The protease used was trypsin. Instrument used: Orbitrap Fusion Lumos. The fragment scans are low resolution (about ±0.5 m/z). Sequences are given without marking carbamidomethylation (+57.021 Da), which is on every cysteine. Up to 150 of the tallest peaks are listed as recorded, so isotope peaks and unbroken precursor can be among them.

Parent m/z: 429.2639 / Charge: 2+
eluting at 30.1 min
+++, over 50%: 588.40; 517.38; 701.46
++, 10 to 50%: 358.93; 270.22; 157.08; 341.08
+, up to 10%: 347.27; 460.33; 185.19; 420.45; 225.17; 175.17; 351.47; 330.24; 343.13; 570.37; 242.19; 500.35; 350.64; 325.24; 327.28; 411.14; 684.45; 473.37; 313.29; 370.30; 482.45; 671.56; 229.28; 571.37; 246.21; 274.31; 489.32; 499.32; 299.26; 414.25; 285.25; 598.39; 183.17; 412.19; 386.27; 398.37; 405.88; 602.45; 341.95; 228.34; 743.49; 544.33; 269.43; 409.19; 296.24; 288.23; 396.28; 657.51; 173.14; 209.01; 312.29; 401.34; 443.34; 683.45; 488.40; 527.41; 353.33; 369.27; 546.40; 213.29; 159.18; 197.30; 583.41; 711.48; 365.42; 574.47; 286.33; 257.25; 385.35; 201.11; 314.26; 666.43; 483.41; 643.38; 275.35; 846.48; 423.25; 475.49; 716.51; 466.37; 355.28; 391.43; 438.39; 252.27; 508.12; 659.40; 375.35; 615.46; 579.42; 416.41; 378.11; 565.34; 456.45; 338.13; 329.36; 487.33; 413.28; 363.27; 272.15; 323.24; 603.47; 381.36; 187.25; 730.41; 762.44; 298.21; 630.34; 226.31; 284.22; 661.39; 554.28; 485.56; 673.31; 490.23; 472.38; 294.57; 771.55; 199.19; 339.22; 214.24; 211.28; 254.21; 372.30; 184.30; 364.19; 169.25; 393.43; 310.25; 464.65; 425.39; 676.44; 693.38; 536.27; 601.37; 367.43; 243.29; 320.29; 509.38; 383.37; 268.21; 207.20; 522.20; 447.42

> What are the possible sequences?
GVLAGLTAR [almost certain, 99%]

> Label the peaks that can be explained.
b2 (157.08), y1 (175.17), a3 (242.19), b3 (270.22), y3-17 (330.24), b4 (341.08), y3 (347.27), y7^2 (351.47), parent-18^2 (420.45), y4 (460.33), y5-17 (500.35), y5 (517.38), y6-18 (570.37), y6 (588.40), y7 (701.46)

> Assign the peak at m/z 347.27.
m/z 347.27 corresponds to y3, i.e. the last 3 residues (TAR), charge 1+.

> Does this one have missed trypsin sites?
No missed cleavages.